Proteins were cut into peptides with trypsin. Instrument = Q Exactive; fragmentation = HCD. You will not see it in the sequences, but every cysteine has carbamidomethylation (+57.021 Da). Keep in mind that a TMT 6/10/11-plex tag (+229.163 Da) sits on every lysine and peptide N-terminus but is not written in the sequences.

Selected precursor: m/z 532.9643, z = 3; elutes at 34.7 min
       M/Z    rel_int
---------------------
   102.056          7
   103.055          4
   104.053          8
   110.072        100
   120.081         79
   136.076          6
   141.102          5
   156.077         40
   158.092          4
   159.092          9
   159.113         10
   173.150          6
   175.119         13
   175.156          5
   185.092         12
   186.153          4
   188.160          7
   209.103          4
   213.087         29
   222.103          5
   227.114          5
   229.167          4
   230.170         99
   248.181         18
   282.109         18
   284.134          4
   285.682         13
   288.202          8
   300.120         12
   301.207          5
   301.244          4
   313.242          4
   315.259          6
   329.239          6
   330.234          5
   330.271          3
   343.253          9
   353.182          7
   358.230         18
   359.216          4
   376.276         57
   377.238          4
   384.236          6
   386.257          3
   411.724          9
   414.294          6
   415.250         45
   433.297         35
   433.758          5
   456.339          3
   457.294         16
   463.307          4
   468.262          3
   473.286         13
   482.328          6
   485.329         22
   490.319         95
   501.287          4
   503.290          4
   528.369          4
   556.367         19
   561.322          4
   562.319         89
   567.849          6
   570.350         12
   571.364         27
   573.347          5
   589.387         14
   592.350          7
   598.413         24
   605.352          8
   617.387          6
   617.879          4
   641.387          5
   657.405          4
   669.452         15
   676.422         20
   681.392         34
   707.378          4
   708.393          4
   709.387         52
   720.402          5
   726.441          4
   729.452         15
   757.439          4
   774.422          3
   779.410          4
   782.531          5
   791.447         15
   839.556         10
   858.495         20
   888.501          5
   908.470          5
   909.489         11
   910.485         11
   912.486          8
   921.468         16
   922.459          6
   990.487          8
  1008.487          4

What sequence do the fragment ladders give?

The precursor's neutral mass is 1595.871 Da, given m/z 532.9643 and charge 3+.

The y series is read from the C-terminus and starts from water plus a proton (19.018):
y1 376.276: +357.258 = K(+229.16)
y2 490.319: +114.043 = N
y3 589.387: +99.068 = V
y4 676.422: +87.035 = S
y5 791.447: +115.025 = D
y6 888.501: +97.054 = P
Remainder from the last y ion to MH+: 708.38 = a gap, not read here

b fragments, read from the N-terminus, starting with one proton (1.007):
b1 358.230: +357.223 = Q with the terminal +229.16
b2 415.250: +57.020 = G
b3 562.319: +147.069 = F
b4 709.387: +147.068 = F
b6 921.468: +212.081 = perhaps D + P (order unknown)

Peptide: QGFFPDSVNK | calculated mass: 1595.871 Da.

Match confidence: firm, 99%
Peak assignments: 120.081 -> immonium F | 230.170 -> intact tag | 282.109 -> internal PDS-H2O | 300.120 -> internal PDS | 330.234 -> a(1) | 358.230 -> b(1) | 376.276 -> y(1) | 415.250 -> b(2) | 490.319 -> y(2) | 562.319 -> b(3) | 589.387 -> y(3) | 676.422 -> y(4) | 681.392 -> a(4) | 709.387 -> b(4) | 774.422 -> y(5)-NH3 | 791.447 -> y(5) | 888.501 -> y(6) | 921.468 -> b(6) | 990.487 -> b(7)-H2O